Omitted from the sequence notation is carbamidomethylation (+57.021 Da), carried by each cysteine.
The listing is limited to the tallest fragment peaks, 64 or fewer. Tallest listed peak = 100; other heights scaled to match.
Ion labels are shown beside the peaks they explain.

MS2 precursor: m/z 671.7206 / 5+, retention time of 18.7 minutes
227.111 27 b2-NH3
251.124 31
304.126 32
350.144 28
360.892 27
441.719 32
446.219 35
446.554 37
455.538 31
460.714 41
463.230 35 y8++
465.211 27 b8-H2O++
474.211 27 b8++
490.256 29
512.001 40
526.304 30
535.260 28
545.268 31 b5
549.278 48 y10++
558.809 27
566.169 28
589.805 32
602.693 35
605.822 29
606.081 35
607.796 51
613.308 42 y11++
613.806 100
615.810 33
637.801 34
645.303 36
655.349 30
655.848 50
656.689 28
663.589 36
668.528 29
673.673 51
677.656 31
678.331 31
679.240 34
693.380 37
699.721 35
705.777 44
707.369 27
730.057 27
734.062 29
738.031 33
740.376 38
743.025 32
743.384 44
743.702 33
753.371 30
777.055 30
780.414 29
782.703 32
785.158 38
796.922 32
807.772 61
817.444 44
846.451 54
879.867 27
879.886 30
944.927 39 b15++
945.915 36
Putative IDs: {"SRTEAESWYQTKYEELQQTAGRHGDDLR": "60%", "none of these": "40%"}

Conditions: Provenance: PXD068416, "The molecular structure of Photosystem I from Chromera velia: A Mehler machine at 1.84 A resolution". Sample from Chromera velia. Gel spots excised, reduced (TCEP), alkylated (iodoacetamide), trypsin in-gel digestion; part of PsaS1 deglycosylated with PNGase F. EvoSep One, PepSep C18 15 cm, 44 min gradient, timsTOF SCP, DDA-PASEF. Recorded for this sample: extract: in-gel tryptic digest. Enzyme used for proteolysis: trypsin. Note that the instrument was timsTOF SCP.